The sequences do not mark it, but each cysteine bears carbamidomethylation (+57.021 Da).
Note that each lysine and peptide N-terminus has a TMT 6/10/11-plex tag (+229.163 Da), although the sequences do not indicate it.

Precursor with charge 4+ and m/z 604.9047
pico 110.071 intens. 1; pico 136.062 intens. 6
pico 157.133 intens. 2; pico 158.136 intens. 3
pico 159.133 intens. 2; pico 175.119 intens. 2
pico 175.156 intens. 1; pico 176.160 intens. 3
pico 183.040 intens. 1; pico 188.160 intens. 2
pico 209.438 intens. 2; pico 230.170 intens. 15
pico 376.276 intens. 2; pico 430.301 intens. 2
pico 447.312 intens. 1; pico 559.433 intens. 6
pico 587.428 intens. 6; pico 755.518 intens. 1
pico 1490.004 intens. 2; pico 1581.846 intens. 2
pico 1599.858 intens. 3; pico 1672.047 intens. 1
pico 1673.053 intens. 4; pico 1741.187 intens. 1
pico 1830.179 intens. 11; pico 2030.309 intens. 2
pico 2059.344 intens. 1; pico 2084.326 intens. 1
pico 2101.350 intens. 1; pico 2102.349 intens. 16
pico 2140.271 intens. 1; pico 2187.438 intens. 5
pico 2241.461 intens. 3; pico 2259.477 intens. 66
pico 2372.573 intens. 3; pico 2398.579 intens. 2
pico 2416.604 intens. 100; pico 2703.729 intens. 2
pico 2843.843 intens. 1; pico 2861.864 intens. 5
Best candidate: KPATAAGTKKVAK (high)
Calculated mass: 2415.5915 Da
Error: -0.8 ppm
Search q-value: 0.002
Protein match: Histone H1.3 (H1-3, P16402)
Taxon: Homo sapiens
Observed mass: 2415.590 Da
Order not shown by the fragments: P2-A3, T4-A5, A6-V11
Identified fragments: {"whole tag": 230.170, "y1": 376.276, "y2": 447.312, "a1": 559.433, "b1": 587.428, "b3": 755.518, "y8": 1490.004, "y12": 1830.179, "p": 2416.604}

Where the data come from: The specimen is from Homo sapiens. Cleaved with trypsin. The measurements were made on Q Exactive HF-X. Where isotope peaks gave a fragment's charge, it was converted to its singly charged m/z.